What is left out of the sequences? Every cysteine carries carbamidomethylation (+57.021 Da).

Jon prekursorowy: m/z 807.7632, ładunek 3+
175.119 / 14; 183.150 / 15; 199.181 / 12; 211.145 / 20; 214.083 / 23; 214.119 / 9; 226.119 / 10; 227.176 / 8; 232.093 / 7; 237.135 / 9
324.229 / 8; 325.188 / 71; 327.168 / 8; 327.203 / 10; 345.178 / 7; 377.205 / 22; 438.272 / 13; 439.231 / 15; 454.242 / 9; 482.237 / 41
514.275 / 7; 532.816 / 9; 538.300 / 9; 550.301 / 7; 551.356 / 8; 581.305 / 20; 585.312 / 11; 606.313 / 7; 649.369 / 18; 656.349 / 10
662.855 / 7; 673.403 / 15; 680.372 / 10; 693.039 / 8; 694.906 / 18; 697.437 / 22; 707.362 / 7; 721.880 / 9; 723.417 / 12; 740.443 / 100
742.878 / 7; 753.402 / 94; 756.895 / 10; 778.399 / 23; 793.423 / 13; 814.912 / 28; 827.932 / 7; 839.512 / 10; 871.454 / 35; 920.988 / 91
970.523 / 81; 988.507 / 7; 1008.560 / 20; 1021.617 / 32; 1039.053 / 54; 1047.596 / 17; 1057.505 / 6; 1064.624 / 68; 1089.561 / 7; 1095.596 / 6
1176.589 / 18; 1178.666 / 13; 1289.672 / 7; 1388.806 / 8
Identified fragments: 175.119 (y1), 514.275 (y5), 585.312 (y6), 656.349 (y7), 753.402 (y8), 377.205 (y8(2+)), 1008.560 (y11), 721.880 (y14(2+)), 814.912 (y16(2+)), 871.454 (y17(2+)), 920.988 (y18(2+)), 970.523 (y19(2+)), 1039.053 (y20(2+)), 693.039 (y20(3+)), 1095.596 (y21(2+)), 232.093 (b2), 345.178 (b3), 482.237 (b4), 581.305 (b5), 680.372 (b6), 707.362 (b12(2+)), 742.878 (b13(2+)), 778.399 (b14(2+)), 214.083 (b2-H2O), 327.168 (b3-H2O), 454.242 (a4), 183.150 (internal-IP-CO), 211.145 (internal-IP), 226.119 (internal-PQ), 237.135 (internal-HV)
Best hit: [Carbamyl]-STLHVVIGERYDAAIPAAGGPQR
ID confidence: favoured, 80%
Competing matches: none of these (outside chance, 20%)
Observed mass: 2420.268 Da

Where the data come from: Origin (species): Candidatus Nitrospira inopinata. Enzymatic digestion was performed using trypsin. Instrument = Q Exactive HF; fragmentation = HCD.